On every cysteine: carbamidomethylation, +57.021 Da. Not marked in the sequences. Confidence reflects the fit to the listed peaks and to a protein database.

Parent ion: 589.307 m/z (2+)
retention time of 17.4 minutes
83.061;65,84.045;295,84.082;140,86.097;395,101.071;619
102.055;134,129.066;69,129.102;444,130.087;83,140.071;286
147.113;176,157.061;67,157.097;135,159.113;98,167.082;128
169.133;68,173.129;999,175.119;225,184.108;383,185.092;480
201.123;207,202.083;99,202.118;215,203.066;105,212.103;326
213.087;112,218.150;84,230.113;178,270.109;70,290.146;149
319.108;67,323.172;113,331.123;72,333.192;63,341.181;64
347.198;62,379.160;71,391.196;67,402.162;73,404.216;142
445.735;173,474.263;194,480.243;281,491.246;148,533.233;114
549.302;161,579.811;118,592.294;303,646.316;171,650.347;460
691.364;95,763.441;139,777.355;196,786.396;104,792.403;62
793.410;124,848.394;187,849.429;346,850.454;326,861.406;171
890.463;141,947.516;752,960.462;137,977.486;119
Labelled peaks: y1 = 147.113, y3 = 347.198, y4 = 404.216, y5 = 491.246, y6 = 592.294, y7 = 691.364, y8 = 792.403, y9 = 849.429, y10 = 977.486, b2 = 201.123, y1-18 = 129.102, y1-17 = 130.087, y10-17 = 960.462, y10-18(2+) = 480.243, a2 = 173.129, imm. E-18 = 84.045, imm. K-17 = 84.082, imm. L/I = 86.097, imm. Q = 101.071, imm. E = 102.055
Candidate: SIQGTVTSGAEK (99%)
Monoisotopic mass: 1176.5986 Da | Explained intensity: 41% | Cleavages seen: 9 of 11 | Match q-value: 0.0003 | Measured neutral mass: 1176.599 Da | Residues whose order the peaks leave open: S1-I2, A10-E11

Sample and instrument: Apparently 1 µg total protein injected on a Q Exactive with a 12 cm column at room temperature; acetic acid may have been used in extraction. The digesting enzyme was trypsin. Dissociation method: HCD.